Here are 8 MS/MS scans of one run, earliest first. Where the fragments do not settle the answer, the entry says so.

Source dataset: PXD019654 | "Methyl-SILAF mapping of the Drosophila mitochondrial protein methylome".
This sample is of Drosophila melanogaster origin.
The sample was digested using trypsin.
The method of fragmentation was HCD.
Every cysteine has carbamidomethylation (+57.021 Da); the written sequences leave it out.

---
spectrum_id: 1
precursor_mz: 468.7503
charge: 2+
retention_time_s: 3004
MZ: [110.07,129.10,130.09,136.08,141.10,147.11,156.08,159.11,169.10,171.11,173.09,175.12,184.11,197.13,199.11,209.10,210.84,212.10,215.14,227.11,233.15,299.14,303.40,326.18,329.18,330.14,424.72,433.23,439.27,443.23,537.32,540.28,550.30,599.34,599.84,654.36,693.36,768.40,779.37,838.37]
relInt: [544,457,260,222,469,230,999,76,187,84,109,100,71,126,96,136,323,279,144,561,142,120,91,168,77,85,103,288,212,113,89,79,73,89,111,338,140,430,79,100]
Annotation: 156.08: y1, 227.11: y2, 326.18: y3, 439.27: y4, 654.36: y6, 768.40: y7, 433.23: y8²⁺, 169.10: b2, 209.10: y2-H2O, 550.30: y5-NH3, 424.72: y8-NH3²⁺, 693.36: b7-NH3, 141.10: a2, 171.11: VA internal, 184.11: PN-CO internal, 212.10: PN internal, 299.14: PNS internal, 329.18: SQL internal, 330.14: NSQ internal, 443.23: NSQL internal, 540.28: PNSQL internal, 110.07: imm. H
Assignment: APNSQLVAH (99%)
Modified residues: none | Monoisotopic mass: 935.4825 Da | Explained intensity: 66% | From protein: Glycine cleavage system P protein (Gldc, Q9VH09) | Taxon: Drosophila melanogaster | Stretches of unproven order: S4-Q5

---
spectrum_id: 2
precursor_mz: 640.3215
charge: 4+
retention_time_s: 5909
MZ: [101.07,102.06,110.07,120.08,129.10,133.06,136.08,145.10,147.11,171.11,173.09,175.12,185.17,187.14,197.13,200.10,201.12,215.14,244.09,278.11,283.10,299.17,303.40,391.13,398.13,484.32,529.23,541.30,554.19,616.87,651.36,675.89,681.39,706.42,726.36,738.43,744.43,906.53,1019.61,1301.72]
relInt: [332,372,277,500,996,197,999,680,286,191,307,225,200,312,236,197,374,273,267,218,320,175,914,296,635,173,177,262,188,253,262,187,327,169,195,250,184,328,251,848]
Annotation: 147.11: y1, 706.42: y6, 906.53: y8, 1019.61: y9, 616.87: y12²⁺, 681.39: y13²⁺, 541.30: y15³⁺, 529.23: b5, 129.10: y1-H2O, 283.10: b3-H2O, 398.13: b4-H2O, 102.06: a1, 244.09: EGG internal, 391.13: NEM[Oxidation] internal, 554.19: YNEM[Oxidation] internal, 136.08: imm. Y
Assignment: EGNDLYNEM[Oxidation]IEGGVISLKDKTSK picked at isotope +2 (85%)
Modified residues: oxidation on M9 | Monoisotopic mass: 2555.2425 Da | Explained intensity: 44% | Stretches of unproven order: E1-L5, Y6-E8, M9-I10, G12-V14, S16-L17, K18-S22

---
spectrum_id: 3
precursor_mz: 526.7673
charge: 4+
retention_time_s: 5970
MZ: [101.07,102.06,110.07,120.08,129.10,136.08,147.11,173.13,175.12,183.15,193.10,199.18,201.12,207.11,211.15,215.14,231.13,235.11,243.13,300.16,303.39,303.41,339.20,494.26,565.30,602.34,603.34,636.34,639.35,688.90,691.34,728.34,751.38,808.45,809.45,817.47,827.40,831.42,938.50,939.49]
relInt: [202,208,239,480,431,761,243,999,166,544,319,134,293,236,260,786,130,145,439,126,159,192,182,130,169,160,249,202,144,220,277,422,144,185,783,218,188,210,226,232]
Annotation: 691.34: y6, 728.34: b6, 827.40: b7, 101.07: imm. Q, 102.06: imm. E, 110.07: imm. H, 120.08: imm. F
Assignment: KHFGEEVPLQFTPHGHLM (60%)

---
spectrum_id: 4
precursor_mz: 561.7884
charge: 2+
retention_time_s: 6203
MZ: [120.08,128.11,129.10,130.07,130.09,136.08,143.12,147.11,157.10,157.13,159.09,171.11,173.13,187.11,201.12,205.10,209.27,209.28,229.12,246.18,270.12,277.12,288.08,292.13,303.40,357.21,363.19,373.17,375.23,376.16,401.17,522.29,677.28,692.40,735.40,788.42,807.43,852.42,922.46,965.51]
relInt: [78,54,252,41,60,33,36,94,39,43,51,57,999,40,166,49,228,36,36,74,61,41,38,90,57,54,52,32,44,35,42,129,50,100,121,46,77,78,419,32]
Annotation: 147.11: y1, 246.18: y2, 375.23: y3, 522.29: y4, 692.40: y6, 807.43: y7, 922.46: y8, 201.12: b2, 129.10: y1-H2O, 130.09: y1-NH3, 357.21: y3-H2O, 173.13: a2, 143.12: GI-CO internal, 171.11: GI internal, 229.12: ID internal, 277.12: FE internal, 288.08: DDG internal, 401.17: IDDG internal, 120.08: imm. F
Assignment: SIDDGIFEVK (99%)
Modified residues: none | Monoisotopic mass: 1121.5605 Da | Explained intensity: 69% | From protein: Heat shock 70 kDa protein cognate 4 (Hsc70-4, P11147) | Taxon: Drosophila melanogaster | Stretches of unproven order: S1-I2, G5-I6

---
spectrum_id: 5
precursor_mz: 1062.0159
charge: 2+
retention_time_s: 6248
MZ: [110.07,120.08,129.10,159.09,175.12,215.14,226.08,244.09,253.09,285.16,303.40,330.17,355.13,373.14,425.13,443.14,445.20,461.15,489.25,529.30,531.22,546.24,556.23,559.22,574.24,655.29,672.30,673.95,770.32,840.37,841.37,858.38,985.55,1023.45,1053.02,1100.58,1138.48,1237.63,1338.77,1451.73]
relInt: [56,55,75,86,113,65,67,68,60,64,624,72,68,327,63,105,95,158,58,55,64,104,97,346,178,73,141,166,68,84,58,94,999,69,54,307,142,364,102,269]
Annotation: 175.12: y1, 985.55: y9, 1100.58: y10, 1237.63: y11, 1451.73: y13, 244.09: b2, 373.14: b3, 559.22: b4, 672.30: b5, 1023.45: b8, 1138.48: b9, 226.08: b2-H2O, 355.13: b3-H2O, 531.22: a4, 1053.02: parent-H2O²⁺, 253.09: HD internal, 110.07: imm. H, 159.09: imm. W
Assignment: [Formyl]-TNEWIDVHDPATNQVVTR (40%)

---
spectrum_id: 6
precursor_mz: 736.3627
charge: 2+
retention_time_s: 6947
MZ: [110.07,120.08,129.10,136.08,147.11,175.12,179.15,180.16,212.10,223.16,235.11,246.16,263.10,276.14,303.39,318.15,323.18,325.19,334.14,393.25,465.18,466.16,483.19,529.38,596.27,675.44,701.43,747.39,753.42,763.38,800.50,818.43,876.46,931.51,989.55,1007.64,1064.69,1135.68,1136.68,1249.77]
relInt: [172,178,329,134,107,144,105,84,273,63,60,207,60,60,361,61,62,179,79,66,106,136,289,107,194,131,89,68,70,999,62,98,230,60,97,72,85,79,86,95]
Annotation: 175.12: y1, 246.16: y2, 763.38: y7, 876.46: y8, 989.55: y9, 483.19: b4, 596.27: b5, 465.18: b4-H2O, 466.16: b4-NH3, 212.10: NP internal, 235.11: FD-CO internal, 263.10: FD internal, 325.19: PNL internal, 334.14: AFD internal, 120.08: imm. F
Assignment: [Formyl]-ENPNLIPSAFDAR (40%)

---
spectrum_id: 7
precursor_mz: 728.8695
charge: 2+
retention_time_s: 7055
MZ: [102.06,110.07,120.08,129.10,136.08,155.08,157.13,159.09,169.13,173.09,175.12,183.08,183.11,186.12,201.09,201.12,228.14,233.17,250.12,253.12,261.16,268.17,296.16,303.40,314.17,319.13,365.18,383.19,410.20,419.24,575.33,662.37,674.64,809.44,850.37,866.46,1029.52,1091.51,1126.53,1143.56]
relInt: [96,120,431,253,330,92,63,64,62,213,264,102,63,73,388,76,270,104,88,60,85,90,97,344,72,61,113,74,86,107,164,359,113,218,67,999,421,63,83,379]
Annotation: 175.12: y1, 419.24: y3, 575.33: y5, 662.37: y6, 809.44: y7, 866.46: y8, 1029.52: y9, 1143.56: y10, 201.09: b2, 314.17: b3, 1126.53: y10-NH3, 183.08: b2-H2O, 296.16: b3-H2O, 410.20: b4-H2O, 102.06: a1, 173.09: a2, 228.14: LN internal, 120.08: imm. F, 136.08: imm. Y
Assignment: EALNYGFSGVMLR (99%)
Modified residues: none | Monoisotopic mass: 1455.7180 Da | Explained intensity: 70% | From protein: Complex I-49kD (ND-49, Q9V4E0) | Taxon: Drosophila melanogaster | Stretches of unproven order: E1-A2, G9-V10, M11-L12

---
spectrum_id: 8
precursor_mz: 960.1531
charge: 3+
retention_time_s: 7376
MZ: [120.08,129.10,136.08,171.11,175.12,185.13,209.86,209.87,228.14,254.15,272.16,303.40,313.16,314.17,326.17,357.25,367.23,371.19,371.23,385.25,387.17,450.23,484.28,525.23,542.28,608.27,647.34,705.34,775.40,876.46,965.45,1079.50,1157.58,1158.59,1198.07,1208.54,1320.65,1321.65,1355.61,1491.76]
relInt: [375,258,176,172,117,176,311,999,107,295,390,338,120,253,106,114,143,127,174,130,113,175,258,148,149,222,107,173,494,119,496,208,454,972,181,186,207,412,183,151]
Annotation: 175.12: y1, 542.28: y4, 705.34: y5, 965.45: y7, 1079.50: y8, 1208.54: y9, 1355.61: y10, 171.11: b2, 272.16: b3, 385.25: b4, 254.15: b3-H2O, 367.23: b4-H2O, 357.25: a4, 371.23: GTLV internal, 120.08: imm. F, 136.08: imm. Y
Assignment: IGTLVGIDKYGNKYFENPYYFYGR picked at isotope +1 (75%); else IGTLVGIDKYGN[Deamidated]KYFENPYYFYGR (10%)
Either deamidation, or the instrument picked a heavier isotope.
From protein: NADH dehydrogenase [ubiquinone] 1 alpha subcomplex subunit 12 (ND-B17.2, Q9VQD7) | Taxon: Drosophila melanogaster